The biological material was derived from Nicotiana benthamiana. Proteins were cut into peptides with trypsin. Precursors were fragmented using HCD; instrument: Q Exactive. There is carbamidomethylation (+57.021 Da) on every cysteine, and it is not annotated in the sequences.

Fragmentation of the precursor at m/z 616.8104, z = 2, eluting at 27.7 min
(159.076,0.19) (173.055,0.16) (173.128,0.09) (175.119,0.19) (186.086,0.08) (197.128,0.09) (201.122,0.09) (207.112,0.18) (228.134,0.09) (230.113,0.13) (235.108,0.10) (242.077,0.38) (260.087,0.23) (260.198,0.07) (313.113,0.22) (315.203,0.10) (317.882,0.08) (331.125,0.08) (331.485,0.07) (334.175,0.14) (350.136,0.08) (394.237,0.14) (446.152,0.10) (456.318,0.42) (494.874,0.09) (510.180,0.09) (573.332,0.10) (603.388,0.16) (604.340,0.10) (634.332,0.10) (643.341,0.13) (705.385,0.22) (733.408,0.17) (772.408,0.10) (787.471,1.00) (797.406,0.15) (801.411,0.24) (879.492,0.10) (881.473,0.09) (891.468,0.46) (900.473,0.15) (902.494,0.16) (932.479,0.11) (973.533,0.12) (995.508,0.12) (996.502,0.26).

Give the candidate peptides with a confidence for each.
1. DGSADPSFPVIK (99%)

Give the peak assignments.
SA internal 159.076, b2 173.055, PV internal 197.128, SF-CO internal 207.112, SF internal 235.108, b3-H2O 242.077, b3 260.087, y2 260.198, b4-H2O 313.113, b4 331.125, y7 2+ 394.237, b5 446.152, y4 456.318, y5 603.388, y7 787.471, y8 902.494, y9 973.533

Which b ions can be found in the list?
b2, b3, b4 and b5.

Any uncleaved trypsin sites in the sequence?
No.